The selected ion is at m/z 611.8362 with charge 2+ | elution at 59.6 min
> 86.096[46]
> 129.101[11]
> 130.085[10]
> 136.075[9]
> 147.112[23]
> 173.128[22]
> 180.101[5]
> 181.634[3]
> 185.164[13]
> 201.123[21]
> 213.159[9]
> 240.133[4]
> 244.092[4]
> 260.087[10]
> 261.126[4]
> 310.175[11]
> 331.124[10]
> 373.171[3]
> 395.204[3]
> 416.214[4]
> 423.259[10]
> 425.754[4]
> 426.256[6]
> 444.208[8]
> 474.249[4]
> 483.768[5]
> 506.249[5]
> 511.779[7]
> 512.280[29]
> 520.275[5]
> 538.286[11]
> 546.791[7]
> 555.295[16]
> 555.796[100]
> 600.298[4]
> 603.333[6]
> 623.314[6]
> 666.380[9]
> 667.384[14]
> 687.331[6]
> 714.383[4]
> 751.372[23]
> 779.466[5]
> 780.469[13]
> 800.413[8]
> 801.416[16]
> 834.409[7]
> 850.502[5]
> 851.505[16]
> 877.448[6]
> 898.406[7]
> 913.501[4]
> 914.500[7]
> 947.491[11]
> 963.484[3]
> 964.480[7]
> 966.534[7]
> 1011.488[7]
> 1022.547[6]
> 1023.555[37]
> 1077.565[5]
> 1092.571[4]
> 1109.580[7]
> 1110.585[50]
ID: ISGDALKDLYK, probability 0.99
Modifications: none; Molecular formula: C55H91N13O18; Calculated mass: 1221.6605 Da; Matched intensity: 39%; Backbone bonds with an ion: 9 of 10; Measured neutral mass: 1221.658 Da; Residues the ladder does not order: G3-D4
Labelled peaks:
86.096  imm L/I
129.101  y1-H2O
130.085  y1-NH3
136.075  imm Y
147.112  y1
173.128  a2
201.123  b2
240.133  b3-H2O
244.092  GDA internal
260.087  SGD internal
310.175  y2
331.124  SGDA internal
373.171  b4
416.214  a5
423.259  y3
425.754  y7++
444.208  b5
511.779  y9++
520.275  y4-H2O
538.286  y4
555.295  y10++
666.380  y5
779.466  y6
800.413  b8
850.502  y7
913.501  b9
1022.547  y9
1109.580  y10

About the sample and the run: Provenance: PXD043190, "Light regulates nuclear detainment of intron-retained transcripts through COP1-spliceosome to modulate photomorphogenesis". The sample was obtained from Arabidopsis thaliana. Proteolysis: trypsin. The mass spectrometer used was Orbitrap Fusion, with HCD as the fragmentation method.